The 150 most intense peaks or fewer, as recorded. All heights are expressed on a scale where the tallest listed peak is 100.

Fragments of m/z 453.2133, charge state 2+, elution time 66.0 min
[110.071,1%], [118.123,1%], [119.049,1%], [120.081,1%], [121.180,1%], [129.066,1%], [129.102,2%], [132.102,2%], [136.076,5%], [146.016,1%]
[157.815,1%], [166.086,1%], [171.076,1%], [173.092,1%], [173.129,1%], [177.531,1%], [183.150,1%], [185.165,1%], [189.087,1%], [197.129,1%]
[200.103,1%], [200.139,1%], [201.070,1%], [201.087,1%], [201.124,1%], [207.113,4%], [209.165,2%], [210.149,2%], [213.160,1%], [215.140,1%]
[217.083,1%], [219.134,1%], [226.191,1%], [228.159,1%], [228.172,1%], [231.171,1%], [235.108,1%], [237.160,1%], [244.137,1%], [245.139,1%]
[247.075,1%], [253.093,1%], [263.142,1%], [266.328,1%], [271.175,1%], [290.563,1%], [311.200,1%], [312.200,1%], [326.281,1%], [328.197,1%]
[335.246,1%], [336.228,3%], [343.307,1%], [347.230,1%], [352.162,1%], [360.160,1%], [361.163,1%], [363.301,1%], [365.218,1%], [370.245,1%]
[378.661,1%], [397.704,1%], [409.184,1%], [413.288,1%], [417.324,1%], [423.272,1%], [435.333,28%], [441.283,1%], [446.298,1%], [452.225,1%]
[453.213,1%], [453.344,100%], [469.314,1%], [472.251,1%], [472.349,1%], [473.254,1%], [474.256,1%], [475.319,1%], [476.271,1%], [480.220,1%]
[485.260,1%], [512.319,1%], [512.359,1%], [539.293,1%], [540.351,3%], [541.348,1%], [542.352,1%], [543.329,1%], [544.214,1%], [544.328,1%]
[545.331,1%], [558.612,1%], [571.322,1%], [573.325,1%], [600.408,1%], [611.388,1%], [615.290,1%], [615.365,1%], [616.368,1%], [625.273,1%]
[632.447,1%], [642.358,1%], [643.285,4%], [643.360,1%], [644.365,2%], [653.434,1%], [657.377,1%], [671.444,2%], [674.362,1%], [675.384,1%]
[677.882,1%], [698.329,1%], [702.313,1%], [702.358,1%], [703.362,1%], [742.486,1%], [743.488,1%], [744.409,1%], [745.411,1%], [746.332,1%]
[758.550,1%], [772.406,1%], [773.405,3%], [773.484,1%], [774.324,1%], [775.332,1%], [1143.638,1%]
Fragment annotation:
  132.10 y1
  263.14 y2
  253.09 b2
  352.16 b3
  409.18 b4
  480.22 b5
  643.29 b6
  774.32 b7
  625.27 b6-H2O
  378.66 b7-H2O(2+)
  452.23 a5
  615.29 a6
  746.33 a7
  453.21 p(2+)
  110.07 H immonium
  136.08 Y immonium
  775.33 b7 iso1
Candidate sequences:
#1 HDVGAYML - probable
Mods: none
Chemical formula: C40H60N10O12S
Error: +0.8 ppm
Backbone bonds with an ion: 6 of 7
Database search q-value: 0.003
From protein: DNA-dependent protein kinase catalytic subunit (PRKDC, P78527)
Measured neutral mass: 904.412 Da
Residues whose order the peaks leave open: H1-D2
Likely co-fragmented peptide: YAAGAKLVL (2+), giving y2 231.17, b2 235.11, y4 472.35, y6 600.41, y7 671.44, b7 675.38, y8 742.49

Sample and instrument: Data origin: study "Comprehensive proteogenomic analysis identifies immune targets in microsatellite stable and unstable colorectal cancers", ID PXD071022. The sample material stems from Homo sapiens. Sample conditions: material: primary tumor tissue (large intestine); clinical group: colorectal adenocarcinoma; extract: HLA class I peptides (W6/32 immunoprecipitation). Data were acquired on peptides that had not been treated with a protease. Spectrometer: Orbitrap Ascend.